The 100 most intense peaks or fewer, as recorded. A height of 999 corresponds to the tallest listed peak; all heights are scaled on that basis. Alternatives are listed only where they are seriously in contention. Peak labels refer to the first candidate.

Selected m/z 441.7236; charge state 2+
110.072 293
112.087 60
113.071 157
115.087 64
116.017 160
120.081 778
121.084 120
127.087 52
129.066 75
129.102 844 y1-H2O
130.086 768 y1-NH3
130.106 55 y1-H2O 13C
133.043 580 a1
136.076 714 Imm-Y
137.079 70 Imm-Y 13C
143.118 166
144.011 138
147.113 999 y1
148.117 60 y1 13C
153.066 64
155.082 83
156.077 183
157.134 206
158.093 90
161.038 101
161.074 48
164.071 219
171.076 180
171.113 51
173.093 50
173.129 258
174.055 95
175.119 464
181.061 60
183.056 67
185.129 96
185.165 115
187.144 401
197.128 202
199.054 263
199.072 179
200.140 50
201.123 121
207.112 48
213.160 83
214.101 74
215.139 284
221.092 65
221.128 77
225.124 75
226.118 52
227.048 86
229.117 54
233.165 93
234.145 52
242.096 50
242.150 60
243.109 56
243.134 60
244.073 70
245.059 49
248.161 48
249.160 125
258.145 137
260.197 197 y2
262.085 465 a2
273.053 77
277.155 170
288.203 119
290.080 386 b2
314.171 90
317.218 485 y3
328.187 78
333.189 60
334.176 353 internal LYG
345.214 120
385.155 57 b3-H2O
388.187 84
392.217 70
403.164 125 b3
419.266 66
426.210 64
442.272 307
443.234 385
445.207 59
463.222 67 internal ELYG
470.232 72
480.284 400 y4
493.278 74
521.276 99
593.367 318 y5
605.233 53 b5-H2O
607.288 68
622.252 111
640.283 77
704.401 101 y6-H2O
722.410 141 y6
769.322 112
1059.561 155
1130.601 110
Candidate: C[Carbamidomethyl]ELYGIK (near certain)
Mods: carbamidomethylation on C1
Formula: C39H63N9O12S
Monoisotopic mass: 881.4317 Da
Precursor mass error: +1.1 ppm
Explained intensity: 42%
Bonds covered: 6 of 6
Precursor neutral mass: 881.433 Da
Residues the ladder does not order: none

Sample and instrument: The study covers Spodoptera frugiperda and Trichoplusia ni. Sample details: strain: Sf21; material: cells; extract: tryptic peptides, high pH reversed-phase prefractionated; method: MaxQuant Andromeda peak list, HCD FTMS. enzyme=trypsin. Charge deconvolution was applied to those fragments whose charge was readable.